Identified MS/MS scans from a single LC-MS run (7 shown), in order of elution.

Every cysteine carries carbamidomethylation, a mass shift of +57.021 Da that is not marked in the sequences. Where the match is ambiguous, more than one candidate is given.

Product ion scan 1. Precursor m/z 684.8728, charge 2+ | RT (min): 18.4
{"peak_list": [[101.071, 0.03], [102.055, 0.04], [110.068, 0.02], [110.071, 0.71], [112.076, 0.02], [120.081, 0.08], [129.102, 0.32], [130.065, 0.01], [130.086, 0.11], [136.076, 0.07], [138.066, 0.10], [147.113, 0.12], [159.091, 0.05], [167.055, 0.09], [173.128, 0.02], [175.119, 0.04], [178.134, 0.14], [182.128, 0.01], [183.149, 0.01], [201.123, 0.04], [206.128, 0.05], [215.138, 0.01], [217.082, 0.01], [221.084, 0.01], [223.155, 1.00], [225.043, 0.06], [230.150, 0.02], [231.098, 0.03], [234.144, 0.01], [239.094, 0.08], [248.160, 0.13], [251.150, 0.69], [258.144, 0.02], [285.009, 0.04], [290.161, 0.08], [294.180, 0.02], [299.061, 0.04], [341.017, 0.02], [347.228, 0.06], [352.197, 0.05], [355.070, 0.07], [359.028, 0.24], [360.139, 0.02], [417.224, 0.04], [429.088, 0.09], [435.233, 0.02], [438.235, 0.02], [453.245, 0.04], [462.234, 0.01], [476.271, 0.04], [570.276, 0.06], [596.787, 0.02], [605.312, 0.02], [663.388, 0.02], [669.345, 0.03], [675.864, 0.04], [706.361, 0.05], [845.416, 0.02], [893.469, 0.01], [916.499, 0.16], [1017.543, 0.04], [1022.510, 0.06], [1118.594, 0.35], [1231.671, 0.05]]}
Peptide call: HITTPITEEVTK (0.99)
Marked peaks: 223.155 a2 | 110.071 immonium H | 251.150 b2 | 1118.594 y10 | 129.102 y1-H2O | 916.499 y8 | 248.160 y2 | 147.113 y1 | 130.086 y1-NH3 | 347.228 y3 | 1022.510 b9 | 570.276 int. PITEE | 1231.671 y11 | 352.197 b3 | 706.361 y6 | 1017.543 y9 | 102.055 immonium E | 453.245 b4 | 675.864 parent-H2O++ | 201.123 int. VT | 476.271 y4 | 231.098 int. TE | 669.345 int. PITEEV | 663.388 b6 | 173.128 int. VT-CO | 360.139 int. TEE | 230.150 y2-H2O | 435.233 b4-H2O | 438.235 b8-H2O++ | 605.312 y5 | 215.138 int. IT | 893.469 b8

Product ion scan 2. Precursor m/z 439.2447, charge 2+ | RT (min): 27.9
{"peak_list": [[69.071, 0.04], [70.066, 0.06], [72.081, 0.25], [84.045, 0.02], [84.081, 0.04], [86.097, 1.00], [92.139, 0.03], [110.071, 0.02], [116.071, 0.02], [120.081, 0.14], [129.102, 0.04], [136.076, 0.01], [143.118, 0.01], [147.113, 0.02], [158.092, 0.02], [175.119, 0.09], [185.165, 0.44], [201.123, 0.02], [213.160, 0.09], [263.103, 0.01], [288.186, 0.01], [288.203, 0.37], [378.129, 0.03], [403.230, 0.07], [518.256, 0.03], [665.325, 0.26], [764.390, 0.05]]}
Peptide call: IVFDDIR (0.99)
Marked peaks: 86.097 immonium L/I | 185.165 a2 | 288.203 y2 | 665.325 y5 | 72.081 immonium V | 120.081 immonium F | 213.160 b2 | 175.119 y1 | 403.230 y3 | 764.390 y6 | 518.256 y4 | 378.129 int. FDD | 158.092 y1-NH3 | 263.103 int. FD

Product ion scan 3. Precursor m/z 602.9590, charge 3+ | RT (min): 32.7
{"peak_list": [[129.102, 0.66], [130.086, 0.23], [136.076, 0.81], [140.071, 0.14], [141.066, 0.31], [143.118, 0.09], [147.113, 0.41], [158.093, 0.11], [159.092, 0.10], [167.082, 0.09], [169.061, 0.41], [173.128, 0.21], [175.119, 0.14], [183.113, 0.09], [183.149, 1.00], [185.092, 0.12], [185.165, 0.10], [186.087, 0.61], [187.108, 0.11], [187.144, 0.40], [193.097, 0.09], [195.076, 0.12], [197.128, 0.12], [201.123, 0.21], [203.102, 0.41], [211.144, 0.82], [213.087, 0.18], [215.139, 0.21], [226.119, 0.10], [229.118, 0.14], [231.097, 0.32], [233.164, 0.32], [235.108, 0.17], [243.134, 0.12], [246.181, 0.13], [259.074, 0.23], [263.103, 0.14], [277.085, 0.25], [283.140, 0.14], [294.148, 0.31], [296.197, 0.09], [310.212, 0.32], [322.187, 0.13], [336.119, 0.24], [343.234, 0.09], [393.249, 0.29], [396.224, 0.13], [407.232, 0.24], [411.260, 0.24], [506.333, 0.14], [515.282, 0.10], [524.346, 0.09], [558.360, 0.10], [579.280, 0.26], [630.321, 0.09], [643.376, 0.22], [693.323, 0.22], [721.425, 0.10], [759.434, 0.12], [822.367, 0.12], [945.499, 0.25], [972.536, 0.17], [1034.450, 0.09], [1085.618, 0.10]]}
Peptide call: ANPIVTIEM[+15.9949]ENGDIM[+15.9949]K (0.99)
Protein match: Peptidyl-prolyl cis-trans isomerase (ppiB, C7G6M5) | Residues: 2-17 | Organism: Roseburia intestinalis
Marked peaks: 129.102 y1-H2O | 186.087 b2 | 169.061 b2-NH3 | 147.113 y1 | 310.212 int. PIV | 294.148 y2 | 579.280 y5 | 411.260 int. PIVT | 407.232 y3 | 130.086 y1-NH3 | 693.323 y6 | 283.140 b3 | 396.224 b4 | 822.367 y7 | 158.093 a2 | 515.282 y5-CH4SO | 1034.450 y9-CH4SO | 524.346 int. PIVTI | 343.234 y3-CH4SO

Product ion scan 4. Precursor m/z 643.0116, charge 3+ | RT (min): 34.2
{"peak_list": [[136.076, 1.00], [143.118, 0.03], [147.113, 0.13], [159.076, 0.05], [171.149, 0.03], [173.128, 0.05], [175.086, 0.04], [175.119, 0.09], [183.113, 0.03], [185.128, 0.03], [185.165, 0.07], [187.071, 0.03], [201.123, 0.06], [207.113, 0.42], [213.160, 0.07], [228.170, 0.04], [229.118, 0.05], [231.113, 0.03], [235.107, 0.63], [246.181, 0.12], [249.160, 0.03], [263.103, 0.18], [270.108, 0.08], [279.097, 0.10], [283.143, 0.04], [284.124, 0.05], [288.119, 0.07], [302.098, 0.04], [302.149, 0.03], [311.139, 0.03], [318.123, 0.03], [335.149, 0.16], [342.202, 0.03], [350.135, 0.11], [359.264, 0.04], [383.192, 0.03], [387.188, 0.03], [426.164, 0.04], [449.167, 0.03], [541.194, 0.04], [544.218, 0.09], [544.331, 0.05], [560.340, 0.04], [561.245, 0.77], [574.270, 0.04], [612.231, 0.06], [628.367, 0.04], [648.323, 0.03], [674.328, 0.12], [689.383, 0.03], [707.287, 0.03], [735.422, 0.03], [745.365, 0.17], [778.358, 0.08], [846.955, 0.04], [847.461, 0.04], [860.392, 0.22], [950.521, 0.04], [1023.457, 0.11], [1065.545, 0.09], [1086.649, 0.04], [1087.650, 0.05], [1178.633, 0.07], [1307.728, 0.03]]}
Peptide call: YAGTEVKLDGEEYIIVK (0.90)
Protein match: Co-chaperonin GroES (groS, C7GCT7) | Residues: 69-85 | Organism: Roseburia intestinalis
Marked peaks: 136.076 immonium Y | 235.107 b2 | 207.113 a2 | 147.113 y1 | 246.181 y2 | 1065.545 y9 | 270.108 int. GTE-H2O | 288.119 int. GTE | 1178.633 y10 | 359.264 y3 | 847.461 y15++ iso1 | 228.170 y2-H2O | 950.521 y8 | 302.098 int. DGE | 846.955 y15++ | 387.188 int. GTEV

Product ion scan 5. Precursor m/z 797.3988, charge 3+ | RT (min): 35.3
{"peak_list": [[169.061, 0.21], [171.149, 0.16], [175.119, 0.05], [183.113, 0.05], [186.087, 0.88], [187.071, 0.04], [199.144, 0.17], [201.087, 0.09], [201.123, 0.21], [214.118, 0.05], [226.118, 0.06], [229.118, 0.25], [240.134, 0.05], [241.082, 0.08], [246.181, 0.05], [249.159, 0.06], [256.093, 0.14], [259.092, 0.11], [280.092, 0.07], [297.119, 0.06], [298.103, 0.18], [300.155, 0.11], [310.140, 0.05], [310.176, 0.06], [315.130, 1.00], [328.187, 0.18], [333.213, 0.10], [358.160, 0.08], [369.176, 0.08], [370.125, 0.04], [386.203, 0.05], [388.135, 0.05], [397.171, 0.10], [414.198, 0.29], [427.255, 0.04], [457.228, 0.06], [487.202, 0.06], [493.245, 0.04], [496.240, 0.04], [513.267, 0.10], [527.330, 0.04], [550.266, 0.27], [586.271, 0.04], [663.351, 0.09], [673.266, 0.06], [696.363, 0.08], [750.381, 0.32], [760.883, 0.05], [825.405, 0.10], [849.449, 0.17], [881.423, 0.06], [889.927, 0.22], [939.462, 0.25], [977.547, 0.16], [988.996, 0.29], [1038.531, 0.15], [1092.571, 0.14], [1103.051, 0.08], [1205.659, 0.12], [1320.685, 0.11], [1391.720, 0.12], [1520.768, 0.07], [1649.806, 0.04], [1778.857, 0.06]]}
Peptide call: NAEVVVEEEADLDKVSIGCSVK (0.99)
Protein match: Transcription elongation factor GreA (greA, C7G5P5) | Residues: 72-93 | Organism: Roseburia intestinalis
Marked peaks: 315.130 b3 | 186.087 b2 | 750.381 y7 | 414.198 b4 | 988.996 y18++ | 550.266 y5 | 939.462 y17++ | 229.118 int. EV | 889.927 y16++ | 201.123 int. SI | 169.061 b2-NH3 | 298.103 b3-NH3 | 328.187 int. EVV | 849.449 y8 | 199.144 int. VV | 171.149 int. VV-CO | 977.547 y9 | 1038.531 y19++ | 1092.571 y10 | 1391.720 y13 | 1205.659 y11 | 259.092 int. EE | 1320.685 y12 | 300.155 int. AEV | 397.171 b4-NH3 | 513.267 b5 | 333.213 y3 | 825.405 y15++ | 201.087 int. AE | 663.351 y6 | 1103.051 y20++ | 696.363 y13++ | 241.082 int. EE-H2O | 358.160 int. VEE | 1520.768 y14 | 1778.857 y16 | 297.119 b3-H2O | 487.202 int. VEEE | 457.228 int. VVEE | 310.176 int. EVV-H2O | 183.113 int. SI-H2O | 760.883 y14++ | 388.135 int. EEE | 246.181 y2 | 386.203 a4 | 496.240 b5-NH3 | 187.071 int. AD | 427.255 int. EVVV | 493.245 y4 | 1649.806 y15 | 370.125 int. EEE-H2O

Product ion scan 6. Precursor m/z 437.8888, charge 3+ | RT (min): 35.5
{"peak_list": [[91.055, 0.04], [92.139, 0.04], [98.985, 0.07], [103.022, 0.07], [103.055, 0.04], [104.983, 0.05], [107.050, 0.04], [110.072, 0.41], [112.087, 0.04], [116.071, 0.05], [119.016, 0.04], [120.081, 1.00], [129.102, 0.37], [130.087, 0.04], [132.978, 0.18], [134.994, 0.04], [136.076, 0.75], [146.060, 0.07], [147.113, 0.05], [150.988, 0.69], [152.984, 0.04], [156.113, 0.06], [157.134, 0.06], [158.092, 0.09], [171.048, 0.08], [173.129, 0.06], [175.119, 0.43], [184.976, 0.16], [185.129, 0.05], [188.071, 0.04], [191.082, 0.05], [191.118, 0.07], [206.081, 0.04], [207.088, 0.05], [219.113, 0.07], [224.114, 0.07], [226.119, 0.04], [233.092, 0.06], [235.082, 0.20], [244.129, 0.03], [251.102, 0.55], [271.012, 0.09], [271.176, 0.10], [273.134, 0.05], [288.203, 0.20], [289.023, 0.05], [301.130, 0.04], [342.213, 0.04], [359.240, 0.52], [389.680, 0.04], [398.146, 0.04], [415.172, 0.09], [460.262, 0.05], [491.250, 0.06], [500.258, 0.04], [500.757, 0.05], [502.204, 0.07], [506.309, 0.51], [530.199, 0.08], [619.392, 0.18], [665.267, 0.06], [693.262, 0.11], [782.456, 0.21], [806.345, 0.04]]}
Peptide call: DYNHYLFALR (0.99)
Protein match: Methyltransferase domain protein (ubiE_1, C7GHK5) | Residues: 205-214 | Organism: Roseburia intestinalis
Marked peaks: 120.081 immonium F | 136.076 immonium Y | 251.102 a2 | 359.240 y3 | 506.309 y4 | 175.119 y1 | 110.072 immonium H | 782.456 y6 | 288.203 y2 | 619.392 y5 | 693.262 b5 | 271.176 y2-NH3 | 158.092 y1-NH3 | 415.172 int. YNH | 530.199 b4 | 502.204 a4 | 219.113 int. FA | 191.118 int. FA-CO | 157.134 int. AL-CO | 665.267 a5 | 185.129 int. AL | 273.134 int. HY-CO | 460.262 y7++ | 301.130 int. HY | 806.345 b6 | 112.087 immonium R-NH3 | 342.213 y3-NH3

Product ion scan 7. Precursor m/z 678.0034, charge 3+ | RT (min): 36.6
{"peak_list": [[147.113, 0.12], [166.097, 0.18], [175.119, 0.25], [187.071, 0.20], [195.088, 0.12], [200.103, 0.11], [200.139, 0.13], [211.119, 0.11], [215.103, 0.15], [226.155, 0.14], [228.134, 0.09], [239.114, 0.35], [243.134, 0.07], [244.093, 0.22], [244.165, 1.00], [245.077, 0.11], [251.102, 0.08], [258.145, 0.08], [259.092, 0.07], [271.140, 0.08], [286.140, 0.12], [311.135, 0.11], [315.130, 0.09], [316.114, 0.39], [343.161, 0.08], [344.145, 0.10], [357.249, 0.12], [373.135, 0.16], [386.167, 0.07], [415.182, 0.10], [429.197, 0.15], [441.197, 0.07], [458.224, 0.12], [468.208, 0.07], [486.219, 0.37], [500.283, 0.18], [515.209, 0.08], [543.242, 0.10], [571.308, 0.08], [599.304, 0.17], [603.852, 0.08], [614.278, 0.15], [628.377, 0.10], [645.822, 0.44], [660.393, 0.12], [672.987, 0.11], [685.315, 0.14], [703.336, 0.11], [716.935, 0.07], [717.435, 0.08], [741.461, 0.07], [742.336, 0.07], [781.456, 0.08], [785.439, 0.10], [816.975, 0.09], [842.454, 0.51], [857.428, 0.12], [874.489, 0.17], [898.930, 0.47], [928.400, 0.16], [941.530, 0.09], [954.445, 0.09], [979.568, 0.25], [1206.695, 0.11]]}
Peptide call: VDEAQAAGADYVGGEELIPK (0.99)
Protein match: Large ribosomal subunit protein uL1 (rplA, C7G6S5) | Residues: 83-102 | Organism: Roseburia intestinalis
Marked peaks: 244.165 y2 | 842.454 y8 | 316.114 int. DEA | 244.093 int. GAD | 373.135 int. GGEE | 928.400 b10 | 429.197 int. GEEL | 215.103 b2 | 614.278 b6 | 226.155 y2-H2O | 685.315 b7 | 147.113 y1 | 357.249 y3 | 200.103 int. AAG | 415.182 b4 | 785.439 y7 | 543.242 b5 | 344.145 b3 | 941.530 y9 | 315.130 int. AGAD | 343.161 int. VGGE | 271.140 int. AQA | 742.336 b8
Likely interfering peptide: DGIDAEIINIHTIKPIDR/3 at m/z 678.37, with 175.119 y1 | 286.140 b3 | 500.283 y4 | 628.377 y5 | 741.461 y6 | 979.568 y8 | 1206.695 y10

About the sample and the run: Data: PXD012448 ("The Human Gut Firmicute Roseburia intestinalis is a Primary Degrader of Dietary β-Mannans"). Derived from Roseburia intestinalis L1-82. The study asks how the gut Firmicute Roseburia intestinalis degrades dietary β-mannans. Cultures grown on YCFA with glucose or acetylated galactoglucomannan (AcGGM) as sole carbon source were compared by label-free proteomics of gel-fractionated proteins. Experimental condition: strain: L1-82; genome: PRJNA30005; medium: YCFA with 0.5% acetylated galactoglucomannan; time: mid-exponential phase. Digestion protease: trypsin. Instrument used: Q Exactive. Fragmentation used: HCD.